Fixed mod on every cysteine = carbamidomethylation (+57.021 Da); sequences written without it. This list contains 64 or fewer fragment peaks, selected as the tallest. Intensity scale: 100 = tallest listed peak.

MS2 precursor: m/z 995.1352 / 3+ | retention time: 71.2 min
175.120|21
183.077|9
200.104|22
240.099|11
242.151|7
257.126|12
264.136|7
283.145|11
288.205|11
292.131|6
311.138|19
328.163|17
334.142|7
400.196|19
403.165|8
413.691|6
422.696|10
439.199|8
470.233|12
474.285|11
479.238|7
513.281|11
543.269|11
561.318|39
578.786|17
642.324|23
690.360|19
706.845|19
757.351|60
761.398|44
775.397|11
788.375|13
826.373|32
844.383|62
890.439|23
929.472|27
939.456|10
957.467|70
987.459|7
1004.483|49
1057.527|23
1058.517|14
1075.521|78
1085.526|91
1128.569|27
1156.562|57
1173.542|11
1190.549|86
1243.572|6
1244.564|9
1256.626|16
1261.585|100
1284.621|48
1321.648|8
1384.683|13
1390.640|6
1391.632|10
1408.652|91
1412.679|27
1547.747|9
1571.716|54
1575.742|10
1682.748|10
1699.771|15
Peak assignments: {"y1": 175.120, "y2": 288.205, "y3": 474.285, "y4": 561.318, "y5": 690.360, "y6": 761.398, "y7": 890.439, "y8": 1004.483, "y9": 1075.521, "y10": 1190.549, "y11": 1261.585, "y12": 1408.652, "y13": 1571.716, "y14": 1699.771, "b3": 400.196, "b4": 513.281, "b5": 642.324, "b6": 757.351, "b7": 844.383, "b7++": 422.696, "b8": 957.467, "b8++": 479.238, "b9": 1085.526, "b9++": 543.269, "b10": 1156.562, "b10++": 578.786, "b11": 1284.621, "b12": 1412.679, "b12++": 706.845, "b13": 1575.742, "b13++": 788.375, "y8-NH3": 987.459, "y11-H2O": 1243.572, "y11-NH3": 1244.564, "y12-H2O": 1390.640, "y12-NH3": 1391.632, "y14-NH3": 1682.748, "b7-H2O": 826.373, "b7-H2O++": 413.691, "b8-H2O": 939.456, "b8-H2O++": 470.233, "a8": 929.472, "a9": 1057.527, "a10": 1128.569, "a11": 1256.626, "a12": 1384.683, "a13": 1547.747, "internal QA": 200.104, "internal LQ": 242.151, "internal QQ": 257.126, "internal QY-CO": 264.136, "internal YF-CO": 283.145, "internal QY": 292.131, "internal YF": 311.138, "internal QAQ": 328.163, "internal FAD": 334.142, "internal ESW": 403.165, "internal QYF": 439.199}
Candidate: RQDLEDSLQAQQYFADANEAESWLR
Certainty: confident, 99%
Runners-up: none found
Modified residues: none | Formula: C128H191N37O46 | Calculated mass: 2982.3744 Da | Error: +3.1 ppm | Intensity explained: 96% | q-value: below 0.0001 | Source protein: Spectrin alpha chain, non-erythrocytic 1 (SPTAN1, A0A6J2F0Q8) | Measured neutral mass: 2982.384 Da | Residues the ladder does not order: R1-D3

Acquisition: Source organism: Zalophus californianus. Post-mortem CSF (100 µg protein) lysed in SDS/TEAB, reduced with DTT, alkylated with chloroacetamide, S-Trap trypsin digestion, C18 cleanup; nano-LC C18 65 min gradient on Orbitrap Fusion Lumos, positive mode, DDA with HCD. Experimental condition: material: cerebrospinal fluid; setting: stranded animals in rehabilitation, collected post-mortem. The proteins had been digested by trypsin. Instrument = Orbitrap Fusion Lumos.